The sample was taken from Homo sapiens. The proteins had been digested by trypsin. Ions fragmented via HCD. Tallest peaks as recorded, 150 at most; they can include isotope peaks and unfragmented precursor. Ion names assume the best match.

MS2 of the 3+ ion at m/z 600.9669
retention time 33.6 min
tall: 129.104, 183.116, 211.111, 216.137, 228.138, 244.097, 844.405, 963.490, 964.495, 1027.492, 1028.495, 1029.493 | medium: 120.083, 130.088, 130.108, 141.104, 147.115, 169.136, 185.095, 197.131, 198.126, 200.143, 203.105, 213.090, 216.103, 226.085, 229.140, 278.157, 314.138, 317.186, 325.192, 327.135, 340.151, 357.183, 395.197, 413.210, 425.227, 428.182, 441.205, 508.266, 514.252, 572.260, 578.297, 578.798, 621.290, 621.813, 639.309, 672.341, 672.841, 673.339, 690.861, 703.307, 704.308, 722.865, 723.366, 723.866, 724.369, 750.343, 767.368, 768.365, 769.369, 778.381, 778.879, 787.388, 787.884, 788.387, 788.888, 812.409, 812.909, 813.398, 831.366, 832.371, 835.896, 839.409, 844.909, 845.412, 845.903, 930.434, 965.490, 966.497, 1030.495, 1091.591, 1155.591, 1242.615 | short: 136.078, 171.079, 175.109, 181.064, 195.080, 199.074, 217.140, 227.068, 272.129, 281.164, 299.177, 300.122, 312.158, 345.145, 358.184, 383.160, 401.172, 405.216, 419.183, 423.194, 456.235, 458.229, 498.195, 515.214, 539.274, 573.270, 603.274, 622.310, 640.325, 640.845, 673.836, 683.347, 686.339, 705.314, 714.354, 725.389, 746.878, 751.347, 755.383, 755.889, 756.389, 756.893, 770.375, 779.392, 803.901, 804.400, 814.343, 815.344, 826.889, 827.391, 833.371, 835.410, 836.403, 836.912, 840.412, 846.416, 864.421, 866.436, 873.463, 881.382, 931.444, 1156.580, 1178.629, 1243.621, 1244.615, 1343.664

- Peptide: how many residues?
  15 amino acid residues.

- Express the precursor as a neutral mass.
  With 1.00728 as the proton mass, (m/z − 1.00728) × 3 = 1799.879 Da.

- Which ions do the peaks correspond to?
  147.115 y1, 278.157 y2, 425.227 y3, 572.260 y4, 703.307 y5, 831.366 y6, 930.434 y7, 1027.492 y8, 514.252 y8++, 1155.591 y9, 578.297 y9++, 1242.615 y10, 621.813 y10++, 1343.664 y11, 672.341 y11++, 722.865 y12++, 787.388 y13++, 844.405 y14++, 228.138 b2, 357.183 b3, 458.229 b4, 129.104 y1-H2O, 130.088 y1-NH3, 508.266 y4-CH4SO, 639.309 y5-CH4SO, 767.368 y6-CH4SO, 814.343 y6-NH3, 866.436 y7-CH4SO, 963.490 y8-CH4SO, 1091.591 y9-CH4SO, 1178.629 y10-CH4SO, 690.861 y12-CH4SO++, 714.354 y12-NH3++, 755.383 y13-CH4SO++, 778.381 y13-H2O++, 812.409 y14-CH4SO++, 835.410 y14-H2O++, 835.896 y14-NH3++, 211.111 b2-NH3, 340.151 b3-NH3, 441.205 b4-NH3, 200.143 a2, 169.136 internal PV-CO, 175.109 internal TT-CO, 185.095 internal TT-H2O, 197.131 internal PV, 198.126 internal SK-H2O, 203.105 internal TT, 216.137 internal SK, 226.085 internal NE-H2O, 244.097 internal NE, 299.177 internal TSK-H2O, 317.186 internal TSK, 325.192 internal PVQ, 327.135 internal NET-H2O, 345.145 internal NET, 419.183 internal ETTS, 456.235 internal PVQM, 603.274 internal PVQMM(ox), 750.343 internal PVQMM(ox)F, 120.083 imm. F, 130.108 y1-H2O iso1, 217.140 internal SK iso1, 229.140 b2 iso1, 358.184 b3 iso1, 578.798 y9++ iso1, 622.310 y10++ iso1, 672.841 y11++ iso1, 673.339 y11++ iso2, 673.836 y11++ iso3, 704.308 y5 iso1, 705.314 y5 iso2, 723.366 y12++ iso1, 723.866 y12++ iso2, 724.369 y12++ iso3, 751.347 internal PVQMM(ox)F iso1, 755.889 y13-CH4SO++ iso1, 756.389 y13-CH4SO++ iso2, 756.893 y13-CH4SO++ iso3, 778.879 y13-H2O++ iso1, 787.884 y13++ iso1, 788.387 y13++ iso2, 788.888 y13++ iso3, 812.909 y14-CH4SO++ iso1, 815.344 y6-NH3 iso1, 832.371 y6 iso1, 833.371 y6 iso2, 836.403 y14-NH3++ iso1, 836.912 y14-NH3++ iso2, 844.909 y14++ iso1, 845.412 y14++ iso2, 931.444 y7 iso1, 964.495 y8-CH4SO iso1, 965.490 y8-CH4SO iso2, 966.497 y8-CH4SO iso3, 1028.495 y8 iso1, 1029.493 y8 iso2, 1030.495 y8 iso3, 1243.621 y10 iso1, 1244.615 y10 iso2

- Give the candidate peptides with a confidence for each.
  INETTSKPVQMM(ox)FMK 95%

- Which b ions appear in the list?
  b2, b3 and b4.

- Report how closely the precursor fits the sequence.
  Calc. m/z 600.9613, error +9.4 ppm.

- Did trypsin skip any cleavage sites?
  There are none.